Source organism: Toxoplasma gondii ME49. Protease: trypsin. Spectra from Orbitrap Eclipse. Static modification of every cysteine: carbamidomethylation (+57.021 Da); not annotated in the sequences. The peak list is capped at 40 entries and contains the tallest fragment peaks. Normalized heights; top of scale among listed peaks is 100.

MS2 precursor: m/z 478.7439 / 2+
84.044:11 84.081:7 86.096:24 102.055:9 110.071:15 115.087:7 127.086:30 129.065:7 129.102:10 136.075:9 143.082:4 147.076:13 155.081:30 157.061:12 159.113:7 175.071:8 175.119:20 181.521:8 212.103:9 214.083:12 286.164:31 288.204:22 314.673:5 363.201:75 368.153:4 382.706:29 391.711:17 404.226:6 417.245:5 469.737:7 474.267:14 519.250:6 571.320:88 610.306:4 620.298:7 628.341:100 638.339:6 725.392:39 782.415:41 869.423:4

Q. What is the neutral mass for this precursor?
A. The neutral mass is 955.473 Da, from (m/z − 1.00728) × 2.

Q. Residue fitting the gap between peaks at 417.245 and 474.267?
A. The interval measures 57.022 and matches glycine (G), residue mass 57.021.

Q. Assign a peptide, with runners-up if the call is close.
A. SSGPGPGELR (prob. 99%)

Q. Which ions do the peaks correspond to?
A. {"y_1": 175.12, "y_2": 288.20, "y_3": 417.25, "y_4": 474.27, "y_5": 571.32, "y_5^2+": 286.16, "y_6": 628.34, "y_6^2+": 314.67, "y_7": 725.39, "y_7^2+": 363.20, "y_8": 782.42, "y_8^2+": 391.71, "b_2": 175.07, "y_8-H2O^2+": 382.71, "b_2-H2O": 157.06, "b_3-H2O": 214.08, "b_5-H2O": 368.15, "a_2": 147.08, "precursor-H2O^2+": 469.74, "internal GP-CO": 127.09, "internal GP": 155.08, "internal GPG": 212.10, "Imm-E-H2O": 84.04, "Imm-L/I": 86.10, "Imm-E": 102.06}